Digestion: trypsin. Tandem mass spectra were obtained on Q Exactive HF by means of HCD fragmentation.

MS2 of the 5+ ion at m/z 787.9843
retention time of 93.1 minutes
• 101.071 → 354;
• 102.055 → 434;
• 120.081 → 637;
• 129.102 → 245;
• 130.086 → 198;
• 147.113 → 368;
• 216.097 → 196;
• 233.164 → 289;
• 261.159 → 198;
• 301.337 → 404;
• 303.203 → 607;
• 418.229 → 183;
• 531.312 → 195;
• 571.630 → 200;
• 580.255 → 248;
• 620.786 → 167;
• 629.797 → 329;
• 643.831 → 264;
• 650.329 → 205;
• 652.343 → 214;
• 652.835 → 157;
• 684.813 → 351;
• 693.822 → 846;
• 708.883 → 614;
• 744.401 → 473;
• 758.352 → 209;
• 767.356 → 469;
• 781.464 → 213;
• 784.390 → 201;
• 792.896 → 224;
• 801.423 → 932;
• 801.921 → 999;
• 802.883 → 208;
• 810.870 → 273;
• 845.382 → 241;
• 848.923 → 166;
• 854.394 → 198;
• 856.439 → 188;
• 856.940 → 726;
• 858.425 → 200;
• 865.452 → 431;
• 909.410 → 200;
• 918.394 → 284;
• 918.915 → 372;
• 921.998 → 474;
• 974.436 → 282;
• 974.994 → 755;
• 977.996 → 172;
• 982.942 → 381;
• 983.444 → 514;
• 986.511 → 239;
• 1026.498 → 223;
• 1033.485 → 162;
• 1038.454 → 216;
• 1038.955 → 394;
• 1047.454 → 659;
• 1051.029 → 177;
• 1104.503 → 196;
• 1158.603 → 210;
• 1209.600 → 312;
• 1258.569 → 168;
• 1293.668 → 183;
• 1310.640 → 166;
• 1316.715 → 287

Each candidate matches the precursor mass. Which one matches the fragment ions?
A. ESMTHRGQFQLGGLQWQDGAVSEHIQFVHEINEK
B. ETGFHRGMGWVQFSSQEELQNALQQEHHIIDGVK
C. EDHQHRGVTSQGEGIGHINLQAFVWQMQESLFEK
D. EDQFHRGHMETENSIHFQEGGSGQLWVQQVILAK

ETGFHRGMGWVQFSSQEELQNALQQEHHIIDGVK, candidate B. Number of matched b and y ions: 1 for A, 24 for B, 2 for C and 1 for D.

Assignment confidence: very strong
Identified fragments: [(101.071, "imm(Q)"), (102.055, "a1"), (120.081, "imm(F)"), (129.102, "y1-H2O"), (130.086, "y1-NH3"), (147.113, "y1"), (216.097, "internal SQ"), (261.159, "y7 3+"), (303.203, "y3"), (418.229, "y4"), (531.312, "y5"), (580.255, "b10 2+"), (620.786, "b11-H2O 2+"), (629.797, "b11 2+"), (643.831, "y11-NH3 2+"), (652.343, "y11 2+"), (684.813, "b12-H2O 2+"), (693.822, "b12 2+"), (708.883, "y12 2+"), (744.401, "y13 2+"), (758.352, "b13-H2O 2+"), (767.356, "b13 2+"), (781.464, "y7"), (784.390, "parent-H2O 5+"), (792.896, "y14-NH3 2+"), (801.423, "y14 2+"), (801.921, "y14 2+ M+1"), (810.870, "b14 2+"), (845.382, "b15-H2O 2+"), (854.394, "b15 2+"), (856.439, "y15-H2O 2+"), (856.940, "y15-NH3 2+"), (865.452, "y15 2+"), (909.410, "b16-H2O 2+"), (921.998, "y16 2+"), (974.436, "b17-NH3 2+"), (977.996, "y17-NH3 2+"), (982.942, "b17 2+"), (983.444, "b17 2+ M+1"), (986.511, "y17 2+"), (1038.454, "b18-H2O 2+"), (1038.955, "b18-NH3 2+"), (1047.454, "b18 2+"), (1051.029, "y18 2+"), (1158.603, "y20 2+"), (1258.569, "b11")]